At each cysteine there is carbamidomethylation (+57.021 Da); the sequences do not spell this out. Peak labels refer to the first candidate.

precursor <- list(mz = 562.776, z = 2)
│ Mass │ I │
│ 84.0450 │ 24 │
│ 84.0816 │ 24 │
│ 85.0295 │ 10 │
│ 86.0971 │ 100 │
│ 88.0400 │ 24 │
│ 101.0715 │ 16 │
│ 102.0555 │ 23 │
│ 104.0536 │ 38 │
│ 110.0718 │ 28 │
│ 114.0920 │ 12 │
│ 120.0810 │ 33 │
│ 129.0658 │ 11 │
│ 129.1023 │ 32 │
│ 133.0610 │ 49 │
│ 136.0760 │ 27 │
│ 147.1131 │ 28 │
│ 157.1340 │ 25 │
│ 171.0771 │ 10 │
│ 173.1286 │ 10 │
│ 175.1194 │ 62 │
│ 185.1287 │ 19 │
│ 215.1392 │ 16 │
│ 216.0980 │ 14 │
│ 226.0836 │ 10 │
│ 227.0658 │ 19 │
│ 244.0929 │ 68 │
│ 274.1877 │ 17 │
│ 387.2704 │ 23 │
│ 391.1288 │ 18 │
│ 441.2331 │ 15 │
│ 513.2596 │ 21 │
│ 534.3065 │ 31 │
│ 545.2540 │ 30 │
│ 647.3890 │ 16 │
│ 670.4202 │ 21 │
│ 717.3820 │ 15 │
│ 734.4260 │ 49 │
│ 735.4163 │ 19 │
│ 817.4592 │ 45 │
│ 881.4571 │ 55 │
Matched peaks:
175.1194 y1 +R
274.1877 y2 +V
387.2704 y3 +L
534.3065 y4 +M[Oxidation]
647.3890 y5 +L
734.4260 y6 +S
881.4571 y7 +M[Oxidation]
441.2331 y7 2+
244.0929 b2 +DQ
391.1288 b3 +M[Oxidation]
670.4202 y6-CH4SO
817.4592 y7-CH4SO
226.0836 b2-H2O
227.0658 b2-NH3
88.0400 a1
216.0980 a2
84.0450 immonium Q-NH3
86.0971 immonium L/I
101.0715 immonium Q
104.0536 immonium M
Assignment: DQM[Oxidation]SLM[Oxidation]LVR
Est. probability: 0.99
Modified residues: oxidation on M3 and oxidation on M6
Share of listed intensity explained: 60%
Bond coverage: 7 of 8
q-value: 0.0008
Protein match: 26S proteasome non-ATPase regulatory subunit 2 (WBGene00098470, A0A2A6CAQ7)
Location: 792-800
Taxon: Pristionchus pacificus
Precursor neutral mass: 1123.537 Da

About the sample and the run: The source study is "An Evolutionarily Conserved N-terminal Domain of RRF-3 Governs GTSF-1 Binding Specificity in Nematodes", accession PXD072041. The study covers Caenorhabditis briggsae and Pristionchus pacificus. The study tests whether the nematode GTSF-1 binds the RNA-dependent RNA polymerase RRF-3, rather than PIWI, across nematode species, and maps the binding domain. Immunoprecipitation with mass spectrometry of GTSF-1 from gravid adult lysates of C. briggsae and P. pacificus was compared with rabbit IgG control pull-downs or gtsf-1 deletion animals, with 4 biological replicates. Digestion of the proteins employed trypsin. How were the spectra acquired? On Q Exactive Plus, using HCD.